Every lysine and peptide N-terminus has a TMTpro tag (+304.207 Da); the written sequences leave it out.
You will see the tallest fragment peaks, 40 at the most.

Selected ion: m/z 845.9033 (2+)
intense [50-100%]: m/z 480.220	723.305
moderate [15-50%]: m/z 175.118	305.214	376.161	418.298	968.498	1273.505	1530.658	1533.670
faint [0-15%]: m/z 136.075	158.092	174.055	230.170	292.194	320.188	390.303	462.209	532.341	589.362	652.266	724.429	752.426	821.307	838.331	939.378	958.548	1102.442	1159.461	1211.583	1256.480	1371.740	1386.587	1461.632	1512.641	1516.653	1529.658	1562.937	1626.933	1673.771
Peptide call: LNGYTDAGDSW[+31.9898]R
Estimated confidence: fairly high
Runners-up: none
Calculated mass: 1689.7919 Da; Error: +0.1 ppm; Explained intensity: 73%; Bond coverage: 9 of 11; Residues the ladder does not order: G8-D9, S10-W11
Assignments:
imm(Y): 136.075
y1-NH3: 158.092
y1: 175.118
intact tag: 305.214
y2-NH3: 376.161
a1: 390.303
b1: 418.298
y3-H2O: 462.209
y3: 480.220
b2: 532.341
b3: 589.362
y5: 652.266
y6: 723.305
a4: 724.429
b4: 752.426
y7-NH3: 821.307
y7: 838.331
y8: 939.378
b6: 968.498
y9: 1102.442
y10: 1159.461
b9: 1211.583
y11-NH3: 1256.480
y11: 1273.505

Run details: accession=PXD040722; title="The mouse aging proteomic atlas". The sample derives from Mus musculus. Conditions of this sample: strain: C57BL/6J; genotype: wild type; mixed in run: ages 6, 15, 24 and 30 months. Digestion: trypsin. The instrument in this experiment was Orbitrap Fusion Lumos.